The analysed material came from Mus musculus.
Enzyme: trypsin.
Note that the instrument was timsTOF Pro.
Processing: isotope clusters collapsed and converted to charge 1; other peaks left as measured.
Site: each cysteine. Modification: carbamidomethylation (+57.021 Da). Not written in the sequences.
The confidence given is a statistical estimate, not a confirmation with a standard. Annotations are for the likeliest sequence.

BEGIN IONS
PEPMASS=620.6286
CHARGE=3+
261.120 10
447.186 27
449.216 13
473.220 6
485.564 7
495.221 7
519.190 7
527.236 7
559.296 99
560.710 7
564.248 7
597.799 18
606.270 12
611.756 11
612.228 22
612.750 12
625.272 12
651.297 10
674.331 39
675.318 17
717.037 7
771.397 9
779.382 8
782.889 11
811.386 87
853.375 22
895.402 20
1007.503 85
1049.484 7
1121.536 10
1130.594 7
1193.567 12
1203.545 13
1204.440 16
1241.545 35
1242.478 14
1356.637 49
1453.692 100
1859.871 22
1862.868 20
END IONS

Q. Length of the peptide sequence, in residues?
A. Its length is 15 residues.

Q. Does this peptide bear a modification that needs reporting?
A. Modifications to report: none.

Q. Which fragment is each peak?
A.
559.296 → y4
674.331 → y5 +D
811.386 → y6 +H
1007.503 → y8 +PV
1193.567 → y10 +AD
1356.637 → y11 +Y
1453.692 → y12 +P
853.375 → b7
1049.484 → b9 +PV
651.297 → b11^2 +HD
782.889 → y13-NH3^2
1859.871 → parent
447.186 → internal-PYAD
449.216 → internal-DPVH

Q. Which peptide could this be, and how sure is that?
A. YDKPYADPVHDPTWR (firm)

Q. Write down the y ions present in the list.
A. y4, y5, y6, y8, y10, y11 and y12.